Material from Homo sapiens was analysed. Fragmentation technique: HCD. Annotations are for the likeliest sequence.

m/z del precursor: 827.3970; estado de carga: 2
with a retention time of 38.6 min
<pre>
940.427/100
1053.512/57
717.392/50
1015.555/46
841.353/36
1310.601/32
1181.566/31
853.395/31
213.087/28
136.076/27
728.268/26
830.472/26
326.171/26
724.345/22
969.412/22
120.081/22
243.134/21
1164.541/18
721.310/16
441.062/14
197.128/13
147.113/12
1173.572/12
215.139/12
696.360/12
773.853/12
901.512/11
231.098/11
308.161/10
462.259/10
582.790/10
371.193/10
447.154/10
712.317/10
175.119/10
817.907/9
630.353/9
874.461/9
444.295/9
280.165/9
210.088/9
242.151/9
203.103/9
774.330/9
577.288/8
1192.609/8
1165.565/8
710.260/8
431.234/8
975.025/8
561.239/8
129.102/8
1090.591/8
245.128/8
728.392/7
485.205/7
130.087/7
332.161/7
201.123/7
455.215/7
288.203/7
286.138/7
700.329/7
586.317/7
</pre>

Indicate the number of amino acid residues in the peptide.
Residue count: 14.

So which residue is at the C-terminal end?
Lysine (K).

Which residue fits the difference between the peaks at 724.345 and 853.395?
Observed difference: 129.050. Matching residue: glutamate (E). Residue mass: 129.043.

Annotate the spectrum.
F immonium (120.081), y1-H2O (129.102), y1-NH3 (130.087), y1 (147.113), internal TL-H2O (197.128), internal LS (201.123), a2 (203.103), b2-H2O (213.087), internal TL (215.139), b2 (231.098), internal QL (242.151), internal LE (243.134), b3-H2O (326.171), internal LEQ (371.193), b4-H2O (455.215), y4 (462.259), y5 (577.288), b6-H2O (696.360), y6 (724.345), y7 (853.395), y8 (940.427), y9 (1053.512), y10-NH3 (1164.541), y10 (1181.566), y11 (1310.601)

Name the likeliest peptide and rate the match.
ETLEQLSEFN(+0.98)DSLK
Match confidence: 0.99

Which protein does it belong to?
Protein LZIC (LZIC, Q8WZA0), residues 48 to 61.

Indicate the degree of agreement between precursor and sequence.
A theoretical m/z of 827.3963 puts the error at +0.8 ppm.

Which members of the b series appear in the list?
b2.

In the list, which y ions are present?
y1, y4, y5, y6, y7, y8, y9, y10 and y11.